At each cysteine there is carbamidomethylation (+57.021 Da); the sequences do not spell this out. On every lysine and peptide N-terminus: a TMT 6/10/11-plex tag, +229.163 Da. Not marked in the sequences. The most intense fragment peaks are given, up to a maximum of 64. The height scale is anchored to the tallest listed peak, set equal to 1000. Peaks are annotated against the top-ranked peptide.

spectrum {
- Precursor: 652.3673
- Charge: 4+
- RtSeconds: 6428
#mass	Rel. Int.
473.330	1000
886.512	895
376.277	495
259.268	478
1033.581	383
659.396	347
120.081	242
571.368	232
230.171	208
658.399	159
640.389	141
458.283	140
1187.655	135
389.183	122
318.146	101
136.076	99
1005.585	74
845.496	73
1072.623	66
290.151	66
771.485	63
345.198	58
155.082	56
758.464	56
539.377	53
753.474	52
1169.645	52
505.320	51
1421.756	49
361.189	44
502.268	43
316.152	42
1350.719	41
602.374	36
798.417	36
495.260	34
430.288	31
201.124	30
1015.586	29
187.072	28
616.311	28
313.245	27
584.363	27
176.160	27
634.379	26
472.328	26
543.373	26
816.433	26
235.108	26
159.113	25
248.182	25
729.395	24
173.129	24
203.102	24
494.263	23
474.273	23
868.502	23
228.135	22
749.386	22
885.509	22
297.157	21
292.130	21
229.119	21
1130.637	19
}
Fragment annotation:
473.330	y2
886.512	b6
376.277	y1
1033.581	b7
659.396	y4
120.081	imm F
571.368	b3
230.171	intact tag
658.399	b4
640.389	b4-H2O
458.283	b2
1187.655	b9
389.183	PGYA internal
318.146	PGY internal
136.076	imm Y
1005.585	a7
845.496	y6
1072.623	y9
771.485	b5
345.198	b1
155.082	PG internal
758.464	y5
753.474	b5-H2O
1169.645	b9-H2O
1421.756	b11
502.268	PGYAI internal
316.152	SLD internal
1350.719	b10
602.374	y3
430.288	a2
201.124	IS internal
187.072	GE internal
584.363	y3-H2O
543.373	a3
235.108	YA internal
173.129	IS-CO internal
868.502	b6-H2O
228.135	IGG internal
292.130	GYA internal
229.119	LD internal
1130.637	b8
Candidate peptides:
1. DLISLDFPGYAIGGLSVGEPK (prob. 99%)
Molecular formula: C115[13C]8H194N24[15N]2O35
Monoisotopic mass: 2605.4409 Da
Bond coverage: 18 of 20
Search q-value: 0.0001
Protein: Queuine tRNA-ribosyltransferase (tgt, O32053)
Protein positions: 207-227
Residues the ladder does not order: G13-L15

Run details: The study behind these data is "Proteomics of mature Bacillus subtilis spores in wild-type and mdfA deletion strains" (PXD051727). The biological source of the sample is Bacillus subtilis PY79. Proteolysis: trypsin. The data come from Orbitrap Fusion.